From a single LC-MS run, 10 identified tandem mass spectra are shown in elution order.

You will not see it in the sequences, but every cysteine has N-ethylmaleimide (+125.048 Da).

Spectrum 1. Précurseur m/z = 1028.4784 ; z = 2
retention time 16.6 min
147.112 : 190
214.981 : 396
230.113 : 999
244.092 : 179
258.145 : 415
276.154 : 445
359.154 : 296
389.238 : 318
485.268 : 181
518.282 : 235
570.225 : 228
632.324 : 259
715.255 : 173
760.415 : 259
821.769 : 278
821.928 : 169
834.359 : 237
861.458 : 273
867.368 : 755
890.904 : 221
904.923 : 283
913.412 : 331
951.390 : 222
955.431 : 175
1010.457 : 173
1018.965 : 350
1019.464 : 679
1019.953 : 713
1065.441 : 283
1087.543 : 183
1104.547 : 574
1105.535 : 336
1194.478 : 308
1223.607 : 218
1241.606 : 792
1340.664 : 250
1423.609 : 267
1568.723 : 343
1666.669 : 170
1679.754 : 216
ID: TQEQCVHNETKNELEK as its M+1 isotope
Certainty: 99%
Fragment assignments: [(147.112, "y1"), (276.154, "y2"), (389.238, "y3"), (518.282, "y4"), (632.324, "y5"), (760.415, "y6"), (861.458, "y7"), (1104.547, "y9"), (1241.606, "y10"), (1340.664, "y11"), (1568.723, "y12"), (913.412, "y14 2+"), (230.113, "b2"), (359.154, "b3"), (715.255, "b5"), (951.390, "b7"), (1065.441, "b8"), (1194.478, "b9"), (1423.609, "b11"), (1666.669, "b13"), (258.145, "y2-H2O"), (1223.607, "y10-H2O"), (1679.754, "y13-NH3"), (904.923, "y14-NH3 2+"), (1018.965, "prec-H2O 2+"), (1019.464, "prec-NH3 2+"), (244.092, "internal-NE"), (485.268, "internal-KNEL")]

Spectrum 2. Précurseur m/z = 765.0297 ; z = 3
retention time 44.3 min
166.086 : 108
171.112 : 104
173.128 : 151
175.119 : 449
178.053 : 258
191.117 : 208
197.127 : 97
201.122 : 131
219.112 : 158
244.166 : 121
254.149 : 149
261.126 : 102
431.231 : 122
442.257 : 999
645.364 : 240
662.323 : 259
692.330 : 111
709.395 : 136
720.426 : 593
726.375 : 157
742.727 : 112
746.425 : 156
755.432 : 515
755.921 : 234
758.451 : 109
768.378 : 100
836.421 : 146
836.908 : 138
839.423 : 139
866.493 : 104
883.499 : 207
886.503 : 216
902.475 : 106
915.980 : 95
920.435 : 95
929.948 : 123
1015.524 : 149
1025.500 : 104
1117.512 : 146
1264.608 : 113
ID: FATDGEGYKPCDPQVIRDR as its M+1 isotope
Certainty: 90%
Fragment assignments: [(175.119, "y1"), (883.499, "y7"), (442.257, "y7 2+"), (662.323, "y10 2+"), (726.375, "y11 2+"), (836.421, "y13 2+"), (219.112, "b2"), (866.493, "y7-NH3"), (920.435, "y15-H2O 2+"), (191.117, "a2"), (709.395, "internal-PQVIRD")]

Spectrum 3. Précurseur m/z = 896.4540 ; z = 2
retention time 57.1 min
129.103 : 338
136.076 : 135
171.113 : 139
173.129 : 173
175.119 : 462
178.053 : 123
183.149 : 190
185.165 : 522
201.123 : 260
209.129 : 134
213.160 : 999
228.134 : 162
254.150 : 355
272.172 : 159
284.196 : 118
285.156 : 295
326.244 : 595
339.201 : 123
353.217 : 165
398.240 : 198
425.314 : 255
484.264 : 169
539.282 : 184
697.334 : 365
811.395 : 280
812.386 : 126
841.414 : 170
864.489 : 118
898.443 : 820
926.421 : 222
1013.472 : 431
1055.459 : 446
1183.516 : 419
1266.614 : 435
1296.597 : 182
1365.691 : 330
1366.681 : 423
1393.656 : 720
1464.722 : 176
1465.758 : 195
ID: LGLNPLQEDCVATHR as its M+1 isotope
Certainty: 99%
Fragment assignments: [(175.119, "y1"), (484.264, "y4"), (811.395, "y6"), (926.421, "y7"), (1055.459, "y8"), (1183.516, "y9"), (1296.597, "y10"), (1393.656, "y11"), (697.334, "y11 2+"), (171.113, "b2"), (284.196, "b3"), (398.240, "b4"), (285.156, "internal-GLN"), (339.201, "internal-PLQ")]

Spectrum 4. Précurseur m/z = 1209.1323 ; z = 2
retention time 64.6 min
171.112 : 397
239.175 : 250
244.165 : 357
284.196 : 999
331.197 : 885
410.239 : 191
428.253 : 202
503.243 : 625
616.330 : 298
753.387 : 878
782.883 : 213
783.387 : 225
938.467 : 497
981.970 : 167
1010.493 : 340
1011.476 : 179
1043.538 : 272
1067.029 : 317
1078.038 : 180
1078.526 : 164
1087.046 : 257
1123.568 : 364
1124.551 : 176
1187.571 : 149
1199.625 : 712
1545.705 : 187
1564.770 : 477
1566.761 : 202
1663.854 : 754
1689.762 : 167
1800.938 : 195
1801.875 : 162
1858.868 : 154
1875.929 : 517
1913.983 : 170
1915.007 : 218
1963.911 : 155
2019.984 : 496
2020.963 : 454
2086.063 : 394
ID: VALIGSPVDLTYRYDHLGDSPK as its M+1 isotope
Certainty: 99%
Fragment assignments: [(244.165, "y2"), (331.197, "y3"), (503.243, "y5"), (616.330, "y6"), (753.387, "y7"), (1187.571, "y10"), (1564.770, "y13"), (782.883, "y13 2+"), (1875.929, "y16"), (938.467, "y16 2+"), (981.970, "y17 2+"), (2019.984, "y18"), (1010.493, "y18 2+"), (1067.029, "y19 2+"), (1123.568, "y20 2+"), (171.112, "b2"), (284.196, "b3"), (1663.854, "b15"), (1800.938, "b16"), (1913.983, "b17"), (2086.063, "b19"), (1043.538, "b19 2+"), (1087.046, "b20 2+"), (1858.868, "y16-NH3"), (1078.038, "b20-H2O 2+"), (1078.526, "b20-NH3 2+"), (1199.625, "prec-H2O 2+"), (783.387, "y13 2+ 13C")]

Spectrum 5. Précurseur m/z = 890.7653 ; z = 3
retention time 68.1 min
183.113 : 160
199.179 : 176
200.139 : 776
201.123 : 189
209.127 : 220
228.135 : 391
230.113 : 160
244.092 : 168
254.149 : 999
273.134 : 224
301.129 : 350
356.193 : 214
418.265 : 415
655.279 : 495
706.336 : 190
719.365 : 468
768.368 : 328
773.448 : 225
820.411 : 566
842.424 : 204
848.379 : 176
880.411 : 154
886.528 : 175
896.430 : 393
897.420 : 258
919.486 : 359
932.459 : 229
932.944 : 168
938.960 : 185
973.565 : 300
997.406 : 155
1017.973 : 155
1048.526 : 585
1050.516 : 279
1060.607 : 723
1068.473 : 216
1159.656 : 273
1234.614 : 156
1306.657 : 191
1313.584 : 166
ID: NIQTSGFEDQNEM[Oxidation]VSSLQNISALK as its M+1 isotope
Certainty: 85%
Fragment assignments: [(418.265, "y4"), (773.448, "y7"), (886.528, "y8"), (973.565, "y9"), (1060.607, "y10"), (1159.656, "y11"), (228.135, "b2"), (356.193, "b3"), (201.123, "y4-NH3 2+"), (200.139, "a2")]

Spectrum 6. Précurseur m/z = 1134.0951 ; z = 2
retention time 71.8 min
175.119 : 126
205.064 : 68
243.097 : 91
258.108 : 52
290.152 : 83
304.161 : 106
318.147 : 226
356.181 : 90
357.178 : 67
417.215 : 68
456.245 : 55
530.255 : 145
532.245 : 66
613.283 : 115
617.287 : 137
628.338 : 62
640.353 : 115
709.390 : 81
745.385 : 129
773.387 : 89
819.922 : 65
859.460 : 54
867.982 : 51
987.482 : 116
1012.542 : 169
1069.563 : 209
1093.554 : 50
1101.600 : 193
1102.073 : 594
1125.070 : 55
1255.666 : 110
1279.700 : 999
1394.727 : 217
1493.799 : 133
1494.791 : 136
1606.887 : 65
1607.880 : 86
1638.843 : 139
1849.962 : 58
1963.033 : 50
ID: M[Oxidation]GLVDQLVDPLGPGIKSPEER as its M+1 isotope
Certainty: 99%
Fragment assignments: [(175.119, "y1"), (304.161, "y2"), (530.255, "y4"), (617.287, "y5"), (745.385, "y6"), (1012.542, "y9"), (1069.563, "y10"), (1279.700, "y12"), (640.353, "y12 2+"), (1394.727, "y13"), (1493.799, "y14"), (1606.887, "y15"), (867.982, "y16 2+"), (1849.962, "y17"), (205.064, "b2"), (318.147, "b3"), (417.215, "b4"), (532.245, "b5"), (773.387, "b7"), (987.482, "b9"), (1963.033, "b19"), (859.460, "y16-NH3 2+"), (709.390, "b7-CH4SO"), (290.152, "a3"), (1125.070, "prec-NH3 2+"), (357.178, "internal-DQL"), (456.245, "internal-LVDQ"), (1494.791, "y14 13C"), (1607.880, "y15 13C")]

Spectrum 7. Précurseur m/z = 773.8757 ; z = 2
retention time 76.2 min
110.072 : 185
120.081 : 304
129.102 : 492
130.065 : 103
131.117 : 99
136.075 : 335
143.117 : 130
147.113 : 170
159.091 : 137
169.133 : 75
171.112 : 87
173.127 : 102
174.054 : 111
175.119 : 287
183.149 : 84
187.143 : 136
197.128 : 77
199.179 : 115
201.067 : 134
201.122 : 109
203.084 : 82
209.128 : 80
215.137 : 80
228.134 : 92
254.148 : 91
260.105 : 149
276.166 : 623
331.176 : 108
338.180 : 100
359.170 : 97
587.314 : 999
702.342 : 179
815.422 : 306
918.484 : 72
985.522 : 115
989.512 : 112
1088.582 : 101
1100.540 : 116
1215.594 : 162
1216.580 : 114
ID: LW[Dioxidation]DDGIIDPVDTR
Certainty: 90%
Fragment assignments: [(175.119, "y1"), (276.166, "y2"), (587.314, "y5"), (702.342, "y6"), (815.422, "y7"), (985.522, "y9"), (1100.540, "y10"), (1215.594, "y11"), (143.117, "internal-GI-CO"), (169.133, "internal-PV-CO"), (171.112, "internal-GI"), (197.128, "internal-PV"), (159.091, "immonium W")]

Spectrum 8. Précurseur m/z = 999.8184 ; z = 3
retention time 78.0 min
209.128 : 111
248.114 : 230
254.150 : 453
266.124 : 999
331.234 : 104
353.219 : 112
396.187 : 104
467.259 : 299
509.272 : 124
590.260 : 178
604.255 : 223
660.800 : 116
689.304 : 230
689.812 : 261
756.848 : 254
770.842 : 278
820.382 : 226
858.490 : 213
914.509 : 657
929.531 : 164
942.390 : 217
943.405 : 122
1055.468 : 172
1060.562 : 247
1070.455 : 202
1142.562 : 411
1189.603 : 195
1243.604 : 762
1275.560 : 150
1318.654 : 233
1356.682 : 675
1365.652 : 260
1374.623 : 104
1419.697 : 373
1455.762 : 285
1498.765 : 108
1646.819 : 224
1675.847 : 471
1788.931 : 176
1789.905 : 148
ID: AGHPFMWNEHLGYVLTCPSNLGTGLR as its M+2 isotope
Certainty: 90%
Fragment assignments: [(914.509, "y9"), (1142.562, "y10"), (1243.604, "y11"), (1356.682, "y12"), (1455.762, "y13"), (1675.847, "y15"), (1788.931, "y16"), (1365.652, "y23 2+"), (266.124, "b3"), (1070.455, "b9"), (604.255, "b10 2+"), (660.800, "b11 2+"), (689.304, "b12 2+"), (770.842, "b13 2+"), (820.382, "b14 2+"), (248.114, "b3-H2O"), (689.812, "b12 2+ 13C")]

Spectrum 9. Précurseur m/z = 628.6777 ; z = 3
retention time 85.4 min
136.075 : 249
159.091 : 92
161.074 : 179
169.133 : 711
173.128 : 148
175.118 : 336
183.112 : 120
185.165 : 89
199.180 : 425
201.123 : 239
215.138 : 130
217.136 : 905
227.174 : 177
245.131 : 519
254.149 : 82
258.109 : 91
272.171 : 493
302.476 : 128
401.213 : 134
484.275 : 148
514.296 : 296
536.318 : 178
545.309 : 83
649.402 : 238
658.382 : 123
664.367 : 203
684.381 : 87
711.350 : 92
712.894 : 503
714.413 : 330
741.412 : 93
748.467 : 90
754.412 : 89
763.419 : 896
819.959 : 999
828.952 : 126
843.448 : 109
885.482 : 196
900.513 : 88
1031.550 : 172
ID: LLQEILENSESLLEPR as its M+1 isotope
Certainty: 98%
Fragment assignments: [(175.118, "y1"), (272.171, "y2"), (401.213, "y3"), (514.296, "y4"), (714.413, "y6"), (843.448, "y7"), (227.174, "b2"), (484.275, "b4"), (199.180, "a2")]

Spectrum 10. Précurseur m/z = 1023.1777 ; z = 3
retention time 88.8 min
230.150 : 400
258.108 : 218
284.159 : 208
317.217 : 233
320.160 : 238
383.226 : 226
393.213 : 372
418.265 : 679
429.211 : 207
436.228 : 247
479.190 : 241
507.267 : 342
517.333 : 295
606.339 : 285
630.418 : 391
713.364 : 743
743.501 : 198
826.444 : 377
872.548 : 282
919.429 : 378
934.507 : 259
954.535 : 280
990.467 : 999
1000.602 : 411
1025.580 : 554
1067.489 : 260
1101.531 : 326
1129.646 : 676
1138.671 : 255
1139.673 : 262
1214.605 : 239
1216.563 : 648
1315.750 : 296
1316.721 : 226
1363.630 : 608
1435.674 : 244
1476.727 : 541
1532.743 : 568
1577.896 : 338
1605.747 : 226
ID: TKYWELIYEDCMDLIAKLPCVAAK as its M+1 isotope
Certainty: 90%
Fragment assignments: [(713.364, "y6"), (826.444, "y7"), (954.535, "y8"), (1025.580, "y9"), (1138.671, "y10"), (230.150, "b2"), (393.213, "b3"), (934.507, "b7"), (429.211, "internal-WEL"), (479.190, "internal-YWE"), (1139.673, "y10 13C")]

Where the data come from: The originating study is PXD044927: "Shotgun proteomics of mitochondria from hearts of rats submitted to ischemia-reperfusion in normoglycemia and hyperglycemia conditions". Sampled organism(s): Rattus norvegicus. Sample conditions: material: cardiac mitochondria; treatment: ex vivo ischemia-reperfusion; medium: hyperglycemic Krebs-Henseleit buffer. Cleavage enzyme: trypsin. Acquisition instrument: Q Exactive HF.